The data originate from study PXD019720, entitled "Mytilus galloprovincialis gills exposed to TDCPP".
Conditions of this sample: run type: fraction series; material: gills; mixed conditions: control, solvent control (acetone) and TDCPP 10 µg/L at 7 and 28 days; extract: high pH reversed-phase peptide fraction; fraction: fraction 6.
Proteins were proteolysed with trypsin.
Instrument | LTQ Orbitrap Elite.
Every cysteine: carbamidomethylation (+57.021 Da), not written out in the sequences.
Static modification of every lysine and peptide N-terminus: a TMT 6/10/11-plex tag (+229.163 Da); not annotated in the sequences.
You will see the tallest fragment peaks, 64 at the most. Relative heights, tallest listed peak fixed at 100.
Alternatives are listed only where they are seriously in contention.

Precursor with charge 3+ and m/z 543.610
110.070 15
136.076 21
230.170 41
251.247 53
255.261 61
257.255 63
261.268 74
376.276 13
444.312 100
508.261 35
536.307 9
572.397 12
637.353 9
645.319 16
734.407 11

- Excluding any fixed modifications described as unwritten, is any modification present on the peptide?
  None.

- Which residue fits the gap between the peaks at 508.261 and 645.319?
  It works out to 137.058, which fits histidine (H) (residue mass 137.059).

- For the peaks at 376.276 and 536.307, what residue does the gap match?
  The residue matching the gap of 160.031 is cysteine (C) with carbamidomethylation, residue mass 160.031.

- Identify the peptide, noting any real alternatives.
  YDHYSPTCK
ID confidence: almost certain

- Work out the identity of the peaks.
  110.070 -> imm(H), 136.076 -> imm(Y), 230.170 -> tag ion, 376.276 -> y1, 508.261 -> b2, 536.307 -> y2, 637.353 -> y3, 645.319 -> b3, 734.407 -> y4

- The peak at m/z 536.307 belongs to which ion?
  Ion y2 is the peak at m/z 536.307: the last 2 residues (CK), charge 1+.